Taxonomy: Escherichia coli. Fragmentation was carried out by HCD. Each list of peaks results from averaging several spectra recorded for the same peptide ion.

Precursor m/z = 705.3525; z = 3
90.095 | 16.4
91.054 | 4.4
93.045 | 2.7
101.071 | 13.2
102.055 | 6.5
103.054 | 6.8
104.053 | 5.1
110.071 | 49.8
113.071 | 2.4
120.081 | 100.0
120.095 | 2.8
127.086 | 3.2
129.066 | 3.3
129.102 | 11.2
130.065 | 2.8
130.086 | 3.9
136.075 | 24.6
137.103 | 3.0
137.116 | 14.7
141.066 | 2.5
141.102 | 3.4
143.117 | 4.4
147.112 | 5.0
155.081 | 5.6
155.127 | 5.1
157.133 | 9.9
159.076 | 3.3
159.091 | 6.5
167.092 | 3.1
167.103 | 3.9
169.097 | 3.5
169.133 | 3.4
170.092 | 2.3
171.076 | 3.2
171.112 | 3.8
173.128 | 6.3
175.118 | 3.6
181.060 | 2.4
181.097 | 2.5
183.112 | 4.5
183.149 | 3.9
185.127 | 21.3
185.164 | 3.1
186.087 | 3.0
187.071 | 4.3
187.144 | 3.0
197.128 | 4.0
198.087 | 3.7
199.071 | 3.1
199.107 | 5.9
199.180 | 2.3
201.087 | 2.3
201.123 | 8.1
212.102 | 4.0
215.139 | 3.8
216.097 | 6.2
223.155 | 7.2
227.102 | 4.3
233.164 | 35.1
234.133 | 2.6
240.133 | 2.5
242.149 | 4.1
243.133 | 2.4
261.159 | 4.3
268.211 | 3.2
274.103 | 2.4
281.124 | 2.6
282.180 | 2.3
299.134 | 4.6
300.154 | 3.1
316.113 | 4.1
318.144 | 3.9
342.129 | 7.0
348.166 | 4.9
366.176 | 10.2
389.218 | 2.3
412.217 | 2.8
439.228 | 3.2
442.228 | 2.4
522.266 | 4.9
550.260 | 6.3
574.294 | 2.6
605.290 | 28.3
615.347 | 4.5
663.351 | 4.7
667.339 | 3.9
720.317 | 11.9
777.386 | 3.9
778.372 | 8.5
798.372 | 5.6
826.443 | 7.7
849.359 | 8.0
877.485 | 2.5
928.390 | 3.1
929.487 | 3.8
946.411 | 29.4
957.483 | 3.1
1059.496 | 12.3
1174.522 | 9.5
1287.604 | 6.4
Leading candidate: FIQSTLHLDIPEDYQER(+10.01)
Estimated confidence: firm
Other possibilities: -
Modifications: a heavy SILAC label on R17
Monoisotopic mass: 2113.0356 Da
From protein: Methionine import ATP-binding protein MetN (metN, P30750)
Taxon: Escherichia coli
Ions assigned:
imm F: 120.08
imm H: 110.07
a2: 233.16
y7: 946.41
y4: 605.29
imm Y: 136.08
y1: 185.13
imm Q: 101.07
y8: 1059.50
y5: 720.32
internal HLD: 366.18
y9: 1174.52
y6: 849.36
internal PED: 342.13
imm E: 102.06
y10: 1287.60
internal QS: 216.10
internal PE-CO: 199.11
internal PE: 227.10
b2: 261.16
internal IQ: 242.15
internal TL-H2O: 197.13
internal TL: 215.14
internal QS-H2O: 198.09
internal STLH: 439.23
internal TL-CO: 187.14
y3: 442.23
b3: 389.22